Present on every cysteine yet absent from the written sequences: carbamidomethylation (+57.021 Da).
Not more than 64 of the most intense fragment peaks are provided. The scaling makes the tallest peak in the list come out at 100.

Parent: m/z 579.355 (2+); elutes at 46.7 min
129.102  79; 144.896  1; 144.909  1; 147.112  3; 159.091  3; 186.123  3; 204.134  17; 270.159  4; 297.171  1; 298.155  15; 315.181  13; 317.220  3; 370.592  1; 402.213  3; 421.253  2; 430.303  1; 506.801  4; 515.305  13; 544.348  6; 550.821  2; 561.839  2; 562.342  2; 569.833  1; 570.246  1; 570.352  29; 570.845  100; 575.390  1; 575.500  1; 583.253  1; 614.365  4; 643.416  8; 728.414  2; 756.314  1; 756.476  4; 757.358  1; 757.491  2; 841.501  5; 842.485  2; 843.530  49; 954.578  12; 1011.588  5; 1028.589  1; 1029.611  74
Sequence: KWSIVNLLGK
P(correct): 0.99
Alternative assignments: none found
Formula: C55H92N14O13
Matched intensity: 94%
Cleavages seen: 9 of 9
Neutral mass: 1156.695 Da
Residues whose order the peaks leave open: none
Fragment matches: 129.102 [y1-H2O]; 147.112 [y1]; 159.091 [immonium W]; 186.123 [y2-H2O]; 204.134 [y2]; 297.171 [b2-H2O]; 298.155 [b2-NH3]; 315.181 [b2]; 317.220 [y3]; 402.213 [b3]; 421.253 [b7 2+]; 430.303 [y4]; 506.801 [y9-NH3 2+]; 515.305 [b4]; 544.348 [y5]; 570.352 [precursor-H2O 2+]; 570.845 [precursor-NH3 2+]; 614.365 [b5]; 643.416 [y6]; 728.414 [b6]; 841.501 [b7]; 843.530 [y8]; 954.578 [b8]; 1011.588 [b9]; 1029.611 [y9]

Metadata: Recorded for this sample: run type: standard. The fragmentation method was HCD. Origin: chemical peptide synthesis.